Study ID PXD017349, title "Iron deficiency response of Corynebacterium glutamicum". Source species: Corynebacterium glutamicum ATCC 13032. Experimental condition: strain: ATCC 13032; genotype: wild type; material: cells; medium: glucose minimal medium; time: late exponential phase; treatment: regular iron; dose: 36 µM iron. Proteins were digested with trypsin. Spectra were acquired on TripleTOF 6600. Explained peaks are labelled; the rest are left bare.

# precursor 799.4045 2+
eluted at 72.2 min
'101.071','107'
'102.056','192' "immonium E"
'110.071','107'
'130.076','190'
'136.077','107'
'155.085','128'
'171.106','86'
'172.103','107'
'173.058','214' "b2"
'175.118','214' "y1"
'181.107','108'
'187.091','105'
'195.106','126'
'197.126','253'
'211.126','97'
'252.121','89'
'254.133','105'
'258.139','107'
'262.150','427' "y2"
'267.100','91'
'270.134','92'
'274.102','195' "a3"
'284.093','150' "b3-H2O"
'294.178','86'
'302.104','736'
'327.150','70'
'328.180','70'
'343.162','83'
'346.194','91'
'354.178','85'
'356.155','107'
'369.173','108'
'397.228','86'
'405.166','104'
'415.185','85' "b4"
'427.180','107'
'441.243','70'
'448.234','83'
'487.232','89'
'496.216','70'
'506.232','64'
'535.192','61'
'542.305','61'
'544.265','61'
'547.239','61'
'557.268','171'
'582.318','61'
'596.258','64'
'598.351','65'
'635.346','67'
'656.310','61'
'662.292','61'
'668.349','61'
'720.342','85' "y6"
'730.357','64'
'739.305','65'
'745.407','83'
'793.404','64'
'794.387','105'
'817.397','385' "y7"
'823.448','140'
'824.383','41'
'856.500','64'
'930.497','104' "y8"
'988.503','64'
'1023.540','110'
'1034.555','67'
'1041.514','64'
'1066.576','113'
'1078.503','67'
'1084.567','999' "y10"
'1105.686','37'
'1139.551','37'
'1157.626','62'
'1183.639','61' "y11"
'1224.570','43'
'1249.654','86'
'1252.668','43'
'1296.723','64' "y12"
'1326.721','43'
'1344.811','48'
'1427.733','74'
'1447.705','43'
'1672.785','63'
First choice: DGEIVPGLPTLEDSR [99%]
Modifications: none
Molecular formula: C68H112N18O26
Mass error: -3.2 ppm
Intensity explained: 32%
Protein's organism: Corynebacterium glutamicum